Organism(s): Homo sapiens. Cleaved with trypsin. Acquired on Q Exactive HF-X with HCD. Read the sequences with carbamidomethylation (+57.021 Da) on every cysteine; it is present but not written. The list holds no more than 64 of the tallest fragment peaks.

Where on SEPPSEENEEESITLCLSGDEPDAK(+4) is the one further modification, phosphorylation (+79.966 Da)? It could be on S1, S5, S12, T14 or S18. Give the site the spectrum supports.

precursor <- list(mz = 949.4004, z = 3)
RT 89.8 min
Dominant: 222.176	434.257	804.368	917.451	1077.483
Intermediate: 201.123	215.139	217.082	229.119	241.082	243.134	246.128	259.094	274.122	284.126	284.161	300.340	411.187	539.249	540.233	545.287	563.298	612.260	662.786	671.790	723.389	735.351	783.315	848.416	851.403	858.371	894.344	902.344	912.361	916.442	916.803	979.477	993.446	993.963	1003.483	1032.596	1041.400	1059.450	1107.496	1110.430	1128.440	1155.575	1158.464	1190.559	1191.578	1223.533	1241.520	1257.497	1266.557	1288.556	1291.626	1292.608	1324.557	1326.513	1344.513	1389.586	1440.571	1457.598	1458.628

Putting the modification on S18 matches y8 at 902.344 and y11 at 1288.556; putting it on T14 does not. A fit to y8 at 902.344, b12 at 1344.513 and b13 at 1457.598 is obtained with S18 and not with S12. Putting the modification on S18 matches y8 at 902.344, b10 at 1128.440 and b13 at 1457.598; putting it on S5 does not. The site turns out to be S18: SEPPSEENEEESITLCLS(ph)GDEPDAK(+4).

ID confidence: 99%
Marked peaks: 201.123 [SI internal] | 215.139 [IT internal] | 217.082 [b2] | 222.176 [y2] | 241.082 [EE-H2O internal] | 246.128 [LC-CO internal] | 259.094 [EE internal] | 274.122 [LC internal] | 284.126 [PDA internal] | 411.187 [b4] | 434.257 [y4] | 539.249 [y10-H3PO4²⁺] | 540.233 [PPSEE internal] | 545.287 [y5-H2O] | 563.298 [y5] | 735.351 [y7] | 804.368 [y8-H3PO4] | 902.344 [y8] | 917.451 [y9-H3PO4] | 1077.483 [y10-H3PO4] | 1110.430 [b10-H2O] | 1128.440 [b10] | 1190.559 [y11-H3PO4] | 1257.497 [b11] | 1266.557 [y23-H3PO4²⁺] | 1288.556 [y11] | 1291.626 [y12-H3PO4] | 1326.513 [b12-H2O] | 1344.513 [b12] | 1389.586 [y12] | 1440.571 [b13-NH3] | 1457.598 [b13]